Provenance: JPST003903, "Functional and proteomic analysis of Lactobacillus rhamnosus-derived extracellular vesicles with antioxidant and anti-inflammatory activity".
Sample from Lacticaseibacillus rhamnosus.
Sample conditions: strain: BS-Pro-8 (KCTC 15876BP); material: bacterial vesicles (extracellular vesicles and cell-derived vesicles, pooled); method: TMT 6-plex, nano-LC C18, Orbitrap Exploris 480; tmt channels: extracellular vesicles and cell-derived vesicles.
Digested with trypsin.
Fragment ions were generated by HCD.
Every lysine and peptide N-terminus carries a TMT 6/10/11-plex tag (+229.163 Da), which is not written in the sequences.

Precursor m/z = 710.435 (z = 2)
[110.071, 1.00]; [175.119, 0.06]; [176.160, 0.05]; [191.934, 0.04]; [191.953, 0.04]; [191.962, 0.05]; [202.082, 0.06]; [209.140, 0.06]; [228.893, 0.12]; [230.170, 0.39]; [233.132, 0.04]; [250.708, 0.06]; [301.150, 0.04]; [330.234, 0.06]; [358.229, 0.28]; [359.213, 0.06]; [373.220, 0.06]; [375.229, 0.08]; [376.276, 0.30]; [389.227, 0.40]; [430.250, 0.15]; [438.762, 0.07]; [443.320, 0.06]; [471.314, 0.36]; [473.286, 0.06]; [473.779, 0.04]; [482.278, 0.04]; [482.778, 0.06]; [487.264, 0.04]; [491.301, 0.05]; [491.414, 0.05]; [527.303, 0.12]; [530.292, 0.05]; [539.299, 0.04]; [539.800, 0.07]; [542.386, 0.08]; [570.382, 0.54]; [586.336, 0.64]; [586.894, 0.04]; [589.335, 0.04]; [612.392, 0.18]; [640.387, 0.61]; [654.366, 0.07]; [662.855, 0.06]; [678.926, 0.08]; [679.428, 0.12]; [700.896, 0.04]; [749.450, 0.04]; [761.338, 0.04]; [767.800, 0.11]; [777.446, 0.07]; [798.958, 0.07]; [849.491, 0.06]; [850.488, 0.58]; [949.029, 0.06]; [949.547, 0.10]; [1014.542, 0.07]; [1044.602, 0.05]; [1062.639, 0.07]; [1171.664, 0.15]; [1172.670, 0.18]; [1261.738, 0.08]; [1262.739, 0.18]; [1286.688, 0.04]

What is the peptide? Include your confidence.
QLVPVYDK
Probability: 98%

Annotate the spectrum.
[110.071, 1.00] ?; [175.119, 0.06] ?; [176.160, 0.05] ?; [191.934, 0.04] ?; [191.953, 0.04] ?; [191.962, 0.05] ?; [202.082, 0.06] ?; [209.140, 0.06] ?; [228.893, 0.12] ?; [230.170, 0.39] whole tag; [233.132, 0.04] ?; [250.708, 0.06] ?; [301.150, 0.04] ?; [330.234, 0.06] a1; [358.229, 0.28] b1; [359.213, 0.06] ?; [373.220, 0.06] ?; [375.229, 0.08] ?; [376.276, 0.30] y1; [389.227, 0.40] ?; [430.250, 0.15] ?; [438.762, 0.07] ?; [443.320, 0.06] a2; [471.314, 0.36] b2; [473.286, 0.06] ?; [473.779, 0.04] ?; [482.278, 0.04] ?; [482.778, 0.06] ?; [487.264, 0.04] ?; [491.301, 0.05] y2; [491.414, 0.05] ?; [527.303, 0.12] ?; [530.292, 0.05] ?; [539.299, 0.04] ?; [539.800, 0.07] ?; [542.386, 0.08] a3; [570.382, 0.54] b3; [586.336, 0.64] ?; [586.894, 0.04] ?; [589.335, 0.04] ?; [612.392, 0.18] ?; [640.387, 0.61] ?; [654.366, 0.07] y3; [662.855, 0.06] ?; [678.926, 0.08] ?; [679.428, 0.12] ?; [700.896, 0.04] ?; [749.450, 0.04] ?; [761.338, 0.04] ?; [767.800, 0.11] ?; [777.446, 0.07] ?; [798.958, 0.07] ?; [849.491, 0.06] ?; [850.488, 0.58] y5; [949.029, 0.06] ?; [949.547, 0.10] y6; [1014.542, 0.07] ?; [1044.602, 0.05] b7; [1062.639, 0.07] y7; [1171.664, 0.15] ?; [1172.670, 0.18] ?; [1261.738, 0.08] ?; [1262.739, 0.18] ?; [1286.688, 0.04] ?